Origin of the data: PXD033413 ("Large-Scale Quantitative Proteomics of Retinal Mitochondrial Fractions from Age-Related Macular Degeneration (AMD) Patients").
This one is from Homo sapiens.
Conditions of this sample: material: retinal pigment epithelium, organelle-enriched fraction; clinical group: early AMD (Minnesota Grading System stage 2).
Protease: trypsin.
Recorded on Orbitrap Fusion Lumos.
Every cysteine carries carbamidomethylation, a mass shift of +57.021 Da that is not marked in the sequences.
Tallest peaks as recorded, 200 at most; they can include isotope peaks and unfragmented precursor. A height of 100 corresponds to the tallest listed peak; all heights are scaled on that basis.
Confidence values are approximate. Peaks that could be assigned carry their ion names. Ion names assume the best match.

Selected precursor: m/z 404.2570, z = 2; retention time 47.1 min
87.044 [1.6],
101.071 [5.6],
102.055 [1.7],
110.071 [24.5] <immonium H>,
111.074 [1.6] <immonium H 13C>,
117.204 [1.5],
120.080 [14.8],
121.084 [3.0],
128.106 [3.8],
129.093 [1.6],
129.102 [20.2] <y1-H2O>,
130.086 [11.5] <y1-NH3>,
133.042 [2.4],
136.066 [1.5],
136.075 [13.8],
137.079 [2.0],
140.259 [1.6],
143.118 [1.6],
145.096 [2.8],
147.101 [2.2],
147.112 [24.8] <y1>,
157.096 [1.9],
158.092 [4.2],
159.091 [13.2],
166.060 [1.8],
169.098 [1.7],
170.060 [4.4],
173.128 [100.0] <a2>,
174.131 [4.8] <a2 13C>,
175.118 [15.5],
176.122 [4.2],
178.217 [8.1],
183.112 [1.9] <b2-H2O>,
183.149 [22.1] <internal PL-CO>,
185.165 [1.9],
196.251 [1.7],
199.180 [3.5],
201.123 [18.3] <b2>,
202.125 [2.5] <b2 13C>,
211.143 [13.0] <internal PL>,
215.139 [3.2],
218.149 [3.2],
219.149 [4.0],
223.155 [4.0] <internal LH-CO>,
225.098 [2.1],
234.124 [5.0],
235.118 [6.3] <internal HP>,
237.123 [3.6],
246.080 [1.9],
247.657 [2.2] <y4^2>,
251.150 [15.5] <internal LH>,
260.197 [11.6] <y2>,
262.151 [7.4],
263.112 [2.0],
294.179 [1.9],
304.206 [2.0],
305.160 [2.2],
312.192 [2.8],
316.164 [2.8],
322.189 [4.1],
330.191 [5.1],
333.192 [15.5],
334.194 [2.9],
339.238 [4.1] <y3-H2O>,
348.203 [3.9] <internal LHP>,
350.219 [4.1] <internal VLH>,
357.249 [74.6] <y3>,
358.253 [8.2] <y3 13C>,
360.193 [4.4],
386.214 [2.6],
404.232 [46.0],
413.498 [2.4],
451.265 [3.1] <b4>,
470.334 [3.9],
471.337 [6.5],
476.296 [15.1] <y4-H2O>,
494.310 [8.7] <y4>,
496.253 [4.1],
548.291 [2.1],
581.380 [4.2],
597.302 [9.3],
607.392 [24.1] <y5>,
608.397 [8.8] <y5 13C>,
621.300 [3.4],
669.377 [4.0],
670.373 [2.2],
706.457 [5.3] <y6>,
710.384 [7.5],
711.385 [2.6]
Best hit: TVLHPLK
Confidence: 99%
PTMs: none | Elemental formula: C38H66N10O9 | Monoisotopic mass: 806.5014 Da | Explained intensity: 60% | Cleavages seen: 6 of 6 | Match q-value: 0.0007 | Organism: Homo sapiens | Cleavage: one end was not made by the enzyme | Order not fixed by the main ion series: none